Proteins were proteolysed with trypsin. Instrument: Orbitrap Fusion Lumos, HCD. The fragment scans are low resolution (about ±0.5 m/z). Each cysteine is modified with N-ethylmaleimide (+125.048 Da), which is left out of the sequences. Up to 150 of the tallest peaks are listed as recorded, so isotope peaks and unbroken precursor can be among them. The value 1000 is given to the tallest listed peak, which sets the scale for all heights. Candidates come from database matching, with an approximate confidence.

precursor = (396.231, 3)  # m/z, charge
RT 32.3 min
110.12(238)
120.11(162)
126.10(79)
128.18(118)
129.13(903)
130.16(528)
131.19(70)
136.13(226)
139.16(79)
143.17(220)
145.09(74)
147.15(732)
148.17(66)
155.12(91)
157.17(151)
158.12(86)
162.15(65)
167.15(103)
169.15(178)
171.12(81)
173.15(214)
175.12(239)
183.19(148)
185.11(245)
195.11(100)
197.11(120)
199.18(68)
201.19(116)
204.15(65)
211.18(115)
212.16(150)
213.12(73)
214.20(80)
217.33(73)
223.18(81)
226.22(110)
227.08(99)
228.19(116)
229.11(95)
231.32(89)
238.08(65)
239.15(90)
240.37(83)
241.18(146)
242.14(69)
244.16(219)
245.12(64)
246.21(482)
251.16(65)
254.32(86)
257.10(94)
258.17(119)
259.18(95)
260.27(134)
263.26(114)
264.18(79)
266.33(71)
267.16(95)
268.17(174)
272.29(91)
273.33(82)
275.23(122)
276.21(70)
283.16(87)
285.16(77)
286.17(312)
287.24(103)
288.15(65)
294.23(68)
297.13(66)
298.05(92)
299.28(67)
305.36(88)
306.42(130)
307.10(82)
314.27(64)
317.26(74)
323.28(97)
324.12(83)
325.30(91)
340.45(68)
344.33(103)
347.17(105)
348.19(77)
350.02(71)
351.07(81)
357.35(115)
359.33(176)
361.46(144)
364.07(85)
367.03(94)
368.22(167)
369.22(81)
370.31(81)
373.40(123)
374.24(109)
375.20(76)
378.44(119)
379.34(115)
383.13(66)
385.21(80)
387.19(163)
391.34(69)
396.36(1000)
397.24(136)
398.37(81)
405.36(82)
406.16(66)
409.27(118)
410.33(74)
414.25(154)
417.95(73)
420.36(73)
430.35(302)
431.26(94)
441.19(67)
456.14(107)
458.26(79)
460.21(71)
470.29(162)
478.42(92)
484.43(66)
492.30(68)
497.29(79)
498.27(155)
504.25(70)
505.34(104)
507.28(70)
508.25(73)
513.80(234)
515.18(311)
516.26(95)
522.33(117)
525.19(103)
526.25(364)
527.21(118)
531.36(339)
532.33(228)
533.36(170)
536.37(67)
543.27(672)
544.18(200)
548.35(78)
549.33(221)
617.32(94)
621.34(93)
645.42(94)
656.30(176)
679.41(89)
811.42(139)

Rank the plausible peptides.
QREEITAIVK (confident, 99%)

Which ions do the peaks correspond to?
  129.13 y1-H2O
  147.15 y1
  246.21 y2
  266.33 y5²⁺
  267.16 b2-H2O
  285.16 b2
  359.33 y3
  414.25 b3
  430.35 y4
  431.26 y4 13C
  526.25 b4-NH3
  527.21 b4-NH3 13C
  531.36 y5
  543.27 b4
  544.18 b4 13C
  656.30 b5

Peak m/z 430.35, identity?
m/z 430.35 is due to y4, that is, the last 4 residues (AIVK), charge 1+.